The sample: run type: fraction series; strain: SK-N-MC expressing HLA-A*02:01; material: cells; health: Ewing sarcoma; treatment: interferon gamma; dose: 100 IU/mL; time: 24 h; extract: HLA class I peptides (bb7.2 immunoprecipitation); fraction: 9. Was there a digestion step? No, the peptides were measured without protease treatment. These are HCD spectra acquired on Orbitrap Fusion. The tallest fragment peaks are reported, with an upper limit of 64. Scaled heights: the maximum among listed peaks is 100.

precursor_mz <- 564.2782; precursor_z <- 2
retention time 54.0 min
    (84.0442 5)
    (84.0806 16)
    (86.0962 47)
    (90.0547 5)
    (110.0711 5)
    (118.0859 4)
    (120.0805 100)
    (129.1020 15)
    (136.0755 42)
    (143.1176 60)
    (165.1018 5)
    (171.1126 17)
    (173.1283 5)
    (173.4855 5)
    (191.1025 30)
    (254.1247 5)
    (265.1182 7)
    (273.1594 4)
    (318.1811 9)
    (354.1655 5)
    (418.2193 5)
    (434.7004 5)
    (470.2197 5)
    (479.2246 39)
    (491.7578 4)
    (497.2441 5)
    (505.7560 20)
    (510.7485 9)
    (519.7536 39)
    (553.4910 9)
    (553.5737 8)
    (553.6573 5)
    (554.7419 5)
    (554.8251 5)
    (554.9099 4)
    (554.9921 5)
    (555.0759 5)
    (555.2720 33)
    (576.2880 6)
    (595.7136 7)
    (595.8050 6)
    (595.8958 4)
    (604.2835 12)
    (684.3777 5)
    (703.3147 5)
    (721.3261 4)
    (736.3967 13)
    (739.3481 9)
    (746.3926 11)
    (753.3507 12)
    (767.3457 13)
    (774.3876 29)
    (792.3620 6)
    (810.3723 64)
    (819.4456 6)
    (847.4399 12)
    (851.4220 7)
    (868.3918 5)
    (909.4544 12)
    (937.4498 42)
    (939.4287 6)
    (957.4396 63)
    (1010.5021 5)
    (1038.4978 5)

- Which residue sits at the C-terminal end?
  A (alanine).

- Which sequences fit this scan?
  #1 GLFGGRGEYTA, 99%

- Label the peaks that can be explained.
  [(120.0805, "imm F"), (810.3723, "y8"), (957.4396, "y9"), (143.1176, "a2"), (86.0962, "imm L/I"), (136.0755, "imm Y"), (937.4498, "b9"), (519.7536, "b10^2+"), (479.2246, "y9^2+"), (555.2720, "precursor-H2O^2+"), (191.1025, "y2"), (774.3876, "b8"), (171.1126, "b2"), (753.3507, "y7"), (909.4544, "a9"), (746.3926, "a8"), (510.7485, "b10-H2O^2+"), (318.1811, "b3"), (265.1182, "int. YT"), (792.3620, "y8-H2O"), (939.4287, "y9-H2O"), (84.0442, "imm E-H2O"), (1010.5021, "a10"), (1038.4978, "b10"), (90.0547, "y1"), (470.2197, "y9-H2O^2+"), (354.1655, "y3"), (418.2193, "int. FGGR")]